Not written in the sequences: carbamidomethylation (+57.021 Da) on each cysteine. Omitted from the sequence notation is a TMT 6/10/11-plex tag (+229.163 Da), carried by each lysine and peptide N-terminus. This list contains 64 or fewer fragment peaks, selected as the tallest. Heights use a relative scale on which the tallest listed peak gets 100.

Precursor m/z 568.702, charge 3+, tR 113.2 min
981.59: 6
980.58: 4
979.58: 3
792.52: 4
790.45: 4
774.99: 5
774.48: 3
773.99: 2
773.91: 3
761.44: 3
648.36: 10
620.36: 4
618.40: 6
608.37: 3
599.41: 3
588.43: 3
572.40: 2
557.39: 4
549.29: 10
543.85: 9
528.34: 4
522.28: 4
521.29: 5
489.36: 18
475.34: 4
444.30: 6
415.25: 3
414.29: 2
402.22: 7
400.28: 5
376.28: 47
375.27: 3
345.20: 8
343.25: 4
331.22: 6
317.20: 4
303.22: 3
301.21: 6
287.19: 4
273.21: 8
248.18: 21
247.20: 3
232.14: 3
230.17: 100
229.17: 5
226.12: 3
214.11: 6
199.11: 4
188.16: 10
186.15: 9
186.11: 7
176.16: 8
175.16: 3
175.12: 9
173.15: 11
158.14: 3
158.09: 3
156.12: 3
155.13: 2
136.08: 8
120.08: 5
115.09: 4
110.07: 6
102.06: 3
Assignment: TLLKGDELK, secure
PTMs: only the fixed ones
Molecular formula: C69[13C]12H141N14[15N]3O21
Theoretical neutral mass: 1703.0802 Da
Bond coverage: 7 of 8
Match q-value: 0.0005
Organism: Emiliania huxleyi
Neutral mass: 1703.084 Da
Fragment ions:
376.28	y1
489.36	y2
618.40	y3
790.45	y5
331.22	b1
444.30	b2
557.39	b3
543.85	b6^2
608.37	b7^2
303.22	a1
102.06	imm E
230.17	cleaved tag

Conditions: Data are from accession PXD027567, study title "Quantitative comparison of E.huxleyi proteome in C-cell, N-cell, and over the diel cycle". Sample from Emiliania huxleyi. Proteolytic enzyme: trypsin. Instrument = Q Exactive HF; fragmentation = HCD.